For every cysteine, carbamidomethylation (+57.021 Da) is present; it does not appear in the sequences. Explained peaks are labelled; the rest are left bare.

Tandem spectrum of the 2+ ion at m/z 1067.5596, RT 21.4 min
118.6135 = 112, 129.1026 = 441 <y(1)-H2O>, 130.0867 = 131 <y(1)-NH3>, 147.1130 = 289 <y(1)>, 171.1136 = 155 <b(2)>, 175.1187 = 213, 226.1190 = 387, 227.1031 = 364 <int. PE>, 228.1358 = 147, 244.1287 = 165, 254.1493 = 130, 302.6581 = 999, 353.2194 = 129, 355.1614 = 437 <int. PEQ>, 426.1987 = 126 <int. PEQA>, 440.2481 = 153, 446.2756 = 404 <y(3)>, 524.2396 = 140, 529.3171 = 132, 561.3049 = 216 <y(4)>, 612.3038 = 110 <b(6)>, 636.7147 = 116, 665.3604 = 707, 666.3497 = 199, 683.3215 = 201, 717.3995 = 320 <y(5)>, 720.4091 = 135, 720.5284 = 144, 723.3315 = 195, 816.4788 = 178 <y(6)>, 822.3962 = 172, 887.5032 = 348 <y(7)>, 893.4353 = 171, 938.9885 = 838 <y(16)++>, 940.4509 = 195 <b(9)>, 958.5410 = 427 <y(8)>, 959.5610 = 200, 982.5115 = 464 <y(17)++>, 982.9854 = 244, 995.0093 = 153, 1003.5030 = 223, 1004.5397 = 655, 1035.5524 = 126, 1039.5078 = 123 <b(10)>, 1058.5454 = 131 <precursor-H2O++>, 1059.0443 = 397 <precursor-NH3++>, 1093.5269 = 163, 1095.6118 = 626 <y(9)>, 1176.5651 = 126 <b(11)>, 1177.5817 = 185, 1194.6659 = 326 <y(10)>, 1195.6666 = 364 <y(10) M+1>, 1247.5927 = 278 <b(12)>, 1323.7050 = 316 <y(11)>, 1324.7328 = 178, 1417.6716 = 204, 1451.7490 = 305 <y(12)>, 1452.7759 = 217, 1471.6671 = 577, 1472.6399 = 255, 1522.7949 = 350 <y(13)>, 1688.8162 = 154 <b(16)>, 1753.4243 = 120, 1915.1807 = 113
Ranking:
1) VASPEQAQEVHAAVRDWLK, 0.99
Molecular formula: C94H148N28O29; Theoretical neutral mass: 2133.0967 Da; Error: +3.7 ppm; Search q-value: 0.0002; Neutral mass: 2133.105 Da

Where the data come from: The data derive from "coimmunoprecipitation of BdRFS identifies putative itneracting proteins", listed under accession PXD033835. In terms of species, the sample is from Brachypodium distachyon. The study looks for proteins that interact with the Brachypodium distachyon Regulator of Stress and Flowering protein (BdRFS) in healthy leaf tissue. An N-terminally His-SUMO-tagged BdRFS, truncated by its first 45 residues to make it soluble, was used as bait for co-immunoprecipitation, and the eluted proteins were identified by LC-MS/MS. Conditions of this sample: material: leaf; health: healthy; extract: co-immunoprecipitation eluate, in-gel trypsin digest. The digest was prepared with trypsin. Note that the data were acquired on Q Exactive HF with HCD fragmentation.